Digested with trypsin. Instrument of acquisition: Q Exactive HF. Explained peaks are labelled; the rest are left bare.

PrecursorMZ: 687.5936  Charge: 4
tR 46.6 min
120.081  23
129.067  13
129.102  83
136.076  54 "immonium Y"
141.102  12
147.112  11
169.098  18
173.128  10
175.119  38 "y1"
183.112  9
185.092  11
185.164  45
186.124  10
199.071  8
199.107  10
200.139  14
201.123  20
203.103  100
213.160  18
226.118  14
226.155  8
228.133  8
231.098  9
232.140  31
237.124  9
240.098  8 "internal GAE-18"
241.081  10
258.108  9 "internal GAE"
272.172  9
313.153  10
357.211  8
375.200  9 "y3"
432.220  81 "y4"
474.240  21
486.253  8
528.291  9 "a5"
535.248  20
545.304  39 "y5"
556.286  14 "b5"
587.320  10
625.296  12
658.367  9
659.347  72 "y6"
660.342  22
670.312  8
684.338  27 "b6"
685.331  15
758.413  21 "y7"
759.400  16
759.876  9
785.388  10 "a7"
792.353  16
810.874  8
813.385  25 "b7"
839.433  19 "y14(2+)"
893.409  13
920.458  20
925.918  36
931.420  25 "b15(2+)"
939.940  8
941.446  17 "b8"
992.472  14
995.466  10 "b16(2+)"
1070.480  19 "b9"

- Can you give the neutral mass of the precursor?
  A neutral mass of 2746.345 Da follows from (m/z − 1.00728) × 4.

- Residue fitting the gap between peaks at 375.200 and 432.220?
  The gap is 57.020, which matches glycine (G), residue mass 57.021.

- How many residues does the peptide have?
  Residues: 23.

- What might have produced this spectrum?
  AQREAQEQEPYRPYDKVNIGAER
Confidence: high

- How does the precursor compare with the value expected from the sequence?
  Against the calculated m/z of 687.5929, the error is +1.1 ppm.